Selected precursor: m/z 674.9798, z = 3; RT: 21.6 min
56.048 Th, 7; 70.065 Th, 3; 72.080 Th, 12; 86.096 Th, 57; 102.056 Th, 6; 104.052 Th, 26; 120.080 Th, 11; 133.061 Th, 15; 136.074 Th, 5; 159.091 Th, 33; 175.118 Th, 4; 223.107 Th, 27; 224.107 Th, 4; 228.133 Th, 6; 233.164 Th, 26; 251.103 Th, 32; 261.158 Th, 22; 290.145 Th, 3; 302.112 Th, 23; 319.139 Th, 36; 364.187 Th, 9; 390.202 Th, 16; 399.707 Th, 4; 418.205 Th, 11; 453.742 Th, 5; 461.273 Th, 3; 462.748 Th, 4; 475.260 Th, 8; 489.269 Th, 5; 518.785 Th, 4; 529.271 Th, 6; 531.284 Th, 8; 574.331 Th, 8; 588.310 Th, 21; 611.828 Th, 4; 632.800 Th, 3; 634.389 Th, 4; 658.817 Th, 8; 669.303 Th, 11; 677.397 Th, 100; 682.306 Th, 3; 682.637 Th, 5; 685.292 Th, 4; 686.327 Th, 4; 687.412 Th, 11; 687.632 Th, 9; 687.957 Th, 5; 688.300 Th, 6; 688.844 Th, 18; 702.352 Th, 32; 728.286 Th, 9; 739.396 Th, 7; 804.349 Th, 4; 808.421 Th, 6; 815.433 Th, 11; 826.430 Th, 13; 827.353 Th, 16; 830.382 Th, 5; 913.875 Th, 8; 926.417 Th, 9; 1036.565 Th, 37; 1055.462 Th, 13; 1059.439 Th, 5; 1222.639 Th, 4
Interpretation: SYLYNYEGSMLNGLQDR
Assignment confidence: firm, 99%
PTMs: none; Precursor mass error: +1.1 ppm; Explained intensity: 33%; Backbone bonds with an ion: 10 of 16; Measured neutral mass: 2021.918 Da; Residues whose order the peaks leave open: S1-Y2, Y4-Y6, E7-M10
Assignments:
| m/z | ion |
|---|---|
| 86.096 | immonium L/I |
| 102.056 | immonium E |
| 104.052 | immonium M |
| 136.074 | immonium Y |
| 175.118 | y1 |
| 223.107 | a2 |
| 251.103 | b2 |
| 290.145 | y2 |
| 364.187 | b3 |
| 399.707 | y7-NH3^2+ |
| 418.205 | y3 |
| 531.284 | y4 |
| 588.310 | y5 |
| 669.303 | p-NH3^3+ |
| 702.352 | y6 |
| 804.349 | b6 |
| 815.433 | y7 |
| 830.382 | y14^2+ |
| 1059.439 | b9-H2O |

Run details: The digesting enzyme was trypsin. Peptide fragmentation: CID.